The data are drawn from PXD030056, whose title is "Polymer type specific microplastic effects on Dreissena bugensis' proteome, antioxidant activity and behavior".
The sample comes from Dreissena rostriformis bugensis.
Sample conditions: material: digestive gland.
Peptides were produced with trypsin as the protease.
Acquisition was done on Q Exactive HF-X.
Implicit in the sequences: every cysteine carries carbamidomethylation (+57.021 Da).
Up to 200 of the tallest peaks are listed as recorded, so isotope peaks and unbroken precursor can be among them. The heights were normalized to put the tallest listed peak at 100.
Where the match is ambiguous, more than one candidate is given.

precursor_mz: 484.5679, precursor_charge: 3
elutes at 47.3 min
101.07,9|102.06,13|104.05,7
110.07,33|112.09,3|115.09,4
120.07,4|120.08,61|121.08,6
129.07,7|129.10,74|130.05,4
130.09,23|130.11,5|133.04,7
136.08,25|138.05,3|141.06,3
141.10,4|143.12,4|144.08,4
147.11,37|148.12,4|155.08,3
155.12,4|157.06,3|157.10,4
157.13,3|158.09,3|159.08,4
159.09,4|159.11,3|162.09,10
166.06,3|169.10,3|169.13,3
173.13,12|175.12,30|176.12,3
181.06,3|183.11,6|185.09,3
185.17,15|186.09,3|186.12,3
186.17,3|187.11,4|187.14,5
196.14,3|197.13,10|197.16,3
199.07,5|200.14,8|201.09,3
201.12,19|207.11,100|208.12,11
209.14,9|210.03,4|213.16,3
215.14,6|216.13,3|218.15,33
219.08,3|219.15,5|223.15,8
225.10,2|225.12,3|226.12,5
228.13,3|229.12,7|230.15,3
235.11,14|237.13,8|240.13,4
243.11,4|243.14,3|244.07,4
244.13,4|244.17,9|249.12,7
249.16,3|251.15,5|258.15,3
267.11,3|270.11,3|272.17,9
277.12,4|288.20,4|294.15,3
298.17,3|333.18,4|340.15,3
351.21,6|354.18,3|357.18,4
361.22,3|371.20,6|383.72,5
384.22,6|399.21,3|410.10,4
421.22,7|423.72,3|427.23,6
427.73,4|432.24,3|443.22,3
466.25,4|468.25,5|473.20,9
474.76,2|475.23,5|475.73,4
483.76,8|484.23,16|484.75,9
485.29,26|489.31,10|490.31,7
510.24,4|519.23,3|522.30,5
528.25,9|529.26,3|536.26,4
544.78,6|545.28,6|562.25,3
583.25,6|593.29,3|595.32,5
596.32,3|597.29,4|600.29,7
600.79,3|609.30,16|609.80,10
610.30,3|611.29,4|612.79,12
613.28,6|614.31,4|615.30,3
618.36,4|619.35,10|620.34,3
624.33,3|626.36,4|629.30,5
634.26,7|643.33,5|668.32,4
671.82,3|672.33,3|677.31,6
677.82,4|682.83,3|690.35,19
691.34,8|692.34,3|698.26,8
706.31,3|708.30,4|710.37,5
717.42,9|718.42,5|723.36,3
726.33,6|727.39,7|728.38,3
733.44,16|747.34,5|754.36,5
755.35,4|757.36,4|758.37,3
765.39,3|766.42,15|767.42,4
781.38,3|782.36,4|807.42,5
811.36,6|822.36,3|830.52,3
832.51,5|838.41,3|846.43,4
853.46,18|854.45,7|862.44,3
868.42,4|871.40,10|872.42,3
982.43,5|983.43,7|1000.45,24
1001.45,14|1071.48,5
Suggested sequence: SFENQRPPYDAK, almost certain
Molecular formula: C64H94N18O21; Precursor mass error: -1.5 ppm; Explained intensity: 38%; Bond coverage: 9 of 11; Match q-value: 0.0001; From protein: NADPH--cytochrome P450 reductase (DPMN_010013, A0A9D4MY10); Residues: 267-278; Neutral mass: 1450.682 Da
Matched peaks: 147.11 (y1) | 218.15 (y2) | 333.18 (y3) | 593.29 (y5) | 690.35 (y6) | 423.72 (y7++) | 544.78 (y9++) | 609.30 (y10++) | 682.83 (y11++) | 235.11 (b2) | 129.10 (y1-H2O) | 130.09 (y1-NH3) | 200.14 (y2-H2O) | 201.12 (y2-NH3) | 672.33 (y6-H2O) | 536.26 (y9-NH3++) | 600.29 (y10-H2O++) | 207.11 (a2) | 399.21 (int. NQR) | 473.20 (int. PPYD) | 528.25 (int. ENQR) | 101.07 (immonium Q) | 102.06 (immonium E) | 112.09 (immonium R-NH3) | 120.08 (immonium F) | 136.08 (immonium Y) | 121.08 (immonium F M+1) | 130.11 (y1-H2O M+1) | 148.12 (y1 M+1) | 208.12 (a2 M+1) | 219.15 (y2 M+1) | 529.26 (int. ENQR M+1) | 545.28 (y9++ M+1) | 609.80 (y10++ M+1) | 691.34 (y6 M+1) | 692.34 (y6 M+2)